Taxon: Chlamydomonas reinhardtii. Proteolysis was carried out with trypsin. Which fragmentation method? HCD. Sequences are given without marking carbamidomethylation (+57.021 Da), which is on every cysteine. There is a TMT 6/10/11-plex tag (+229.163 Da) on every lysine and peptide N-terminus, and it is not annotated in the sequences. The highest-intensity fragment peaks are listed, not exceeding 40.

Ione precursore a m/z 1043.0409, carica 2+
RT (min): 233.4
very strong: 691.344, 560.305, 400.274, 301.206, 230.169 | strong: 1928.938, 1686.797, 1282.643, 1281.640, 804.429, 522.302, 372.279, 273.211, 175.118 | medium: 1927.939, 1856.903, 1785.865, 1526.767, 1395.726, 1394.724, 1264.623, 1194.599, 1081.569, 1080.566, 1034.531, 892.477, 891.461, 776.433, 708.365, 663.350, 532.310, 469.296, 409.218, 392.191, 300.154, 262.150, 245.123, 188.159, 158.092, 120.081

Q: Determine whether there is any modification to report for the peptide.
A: Modifications to report: none.

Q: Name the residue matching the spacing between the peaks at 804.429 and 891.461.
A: Observed 87.032, residue mass 87.032, matched to serine (S).

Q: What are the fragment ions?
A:
175.12,y1
262.15,y2
409.22,y3
522.30,y4
708.37,y6
1080.57,y10
1194.60,y11
1281.64,y12
1394.72,y13
301.21,b1
400.27,b2
560.31,b3
691.34,b4
804.43,b5
891.46,b6
1264.62,b10
158.09,y1-17
245.12,y2-17
392.19,y3-17
273.21,a1
372.28,a2
532.31,a3
663.35,a4
776.43,a5
300.15,int. IGE
120.08,imm F
230.17,cleaved tag
1081.57,y10 iso1
1282.64,y12 iso1

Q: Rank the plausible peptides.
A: {"AVCMISNSTAIGEIFSR": 0.99}

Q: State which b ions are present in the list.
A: b1, b2, b3, b4, b5, b6 and b10.

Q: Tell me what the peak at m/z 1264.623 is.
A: At m/z 1264.623 the ion is b10, which denotes the first 10 residues (AVCMISNSTA), charge 1+.